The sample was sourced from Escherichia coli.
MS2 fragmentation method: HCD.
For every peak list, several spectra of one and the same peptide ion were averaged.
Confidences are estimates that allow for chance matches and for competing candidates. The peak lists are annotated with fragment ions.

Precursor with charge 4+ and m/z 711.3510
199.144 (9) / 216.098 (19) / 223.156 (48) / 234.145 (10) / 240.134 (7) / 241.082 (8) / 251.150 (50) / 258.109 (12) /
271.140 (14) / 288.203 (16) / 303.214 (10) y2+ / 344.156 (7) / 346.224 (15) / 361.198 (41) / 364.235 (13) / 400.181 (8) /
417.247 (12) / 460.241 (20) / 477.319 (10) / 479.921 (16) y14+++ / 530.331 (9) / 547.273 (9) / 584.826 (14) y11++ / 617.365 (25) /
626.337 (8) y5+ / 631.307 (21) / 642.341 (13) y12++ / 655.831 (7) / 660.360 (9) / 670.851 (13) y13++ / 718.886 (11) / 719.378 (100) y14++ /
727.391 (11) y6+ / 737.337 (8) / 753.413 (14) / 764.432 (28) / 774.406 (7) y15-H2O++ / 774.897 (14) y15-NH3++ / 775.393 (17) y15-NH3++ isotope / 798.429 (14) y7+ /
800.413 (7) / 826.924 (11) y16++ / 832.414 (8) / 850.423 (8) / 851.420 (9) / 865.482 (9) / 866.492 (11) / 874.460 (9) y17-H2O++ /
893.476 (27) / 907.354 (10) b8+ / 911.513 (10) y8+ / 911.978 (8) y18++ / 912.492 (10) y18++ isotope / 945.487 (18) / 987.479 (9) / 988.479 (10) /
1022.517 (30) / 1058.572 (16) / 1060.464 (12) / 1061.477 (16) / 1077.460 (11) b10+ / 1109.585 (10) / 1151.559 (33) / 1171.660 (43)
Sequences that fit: {"SMNC(cam)LTEALGLSQPGN(deam)GSLLATHADRK": "near certain, 99%"}
Formula: C117H196N36O42S2
Calculated mass: 2841.3749 Da
Explained intensity: 29%
Taxon: Escherichia coli
Order taken from the database: S1-A8, S12-Q13, G17-L19, H23-D25, R26-K27